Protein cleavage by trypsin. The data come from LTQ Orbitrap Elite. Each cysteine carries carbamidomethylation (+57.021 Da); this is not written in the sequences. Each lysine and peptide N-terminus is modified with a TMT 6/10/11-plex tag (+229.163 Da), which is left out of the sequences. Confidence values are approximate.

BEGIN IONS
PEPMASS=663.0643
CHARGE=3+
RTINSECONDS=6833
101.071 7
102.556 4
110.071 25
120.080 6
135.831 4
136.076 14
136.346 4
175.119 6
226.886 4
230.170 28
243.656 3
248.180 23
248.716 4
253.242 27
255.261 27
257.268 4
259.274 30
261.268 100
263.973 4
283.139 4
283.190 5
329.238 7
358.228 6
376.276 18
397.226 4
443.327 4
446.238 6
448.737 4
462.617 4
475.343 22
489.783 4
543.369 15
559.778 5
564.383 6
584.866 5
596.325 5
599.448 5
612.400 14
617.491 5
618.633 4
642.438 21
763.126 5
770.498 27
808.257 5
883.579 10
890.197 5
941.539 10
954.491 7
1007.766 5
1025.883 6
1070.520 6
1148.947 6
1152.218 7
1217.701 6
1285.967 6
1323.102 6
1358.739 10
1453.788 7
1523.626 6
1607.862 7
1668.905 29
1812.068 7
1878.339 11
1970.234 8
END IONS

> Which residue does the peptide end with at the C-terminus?
It is lysine (K).

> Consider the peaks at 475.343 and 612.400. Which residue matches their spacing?
Delta = 137.057; match: histidine (H) (residue mass 137.059).

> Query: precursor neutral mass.
(m/z − 1.00728) × 3 = 1986.171 Da.

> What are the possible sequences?
VITVQLYNSQHVK
Confidence in the match: 99%

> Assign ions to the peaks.
imm Q (101.07), imm H (110.07), imm Y (136.08), cleaved tag (230.17), b1+ (329.24), y1+ (376.28), y2+ (475.34), b3+ (543.37), y3+ (612.40), b4+ (642.44), b5+ (770.50), b6+ (883.58), y6+ (941.54), b10-NH3+ (1358.74)

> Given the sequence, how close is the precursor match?
The calculated value is m/z 663.0629, and the resulting error is +2.2 ppm.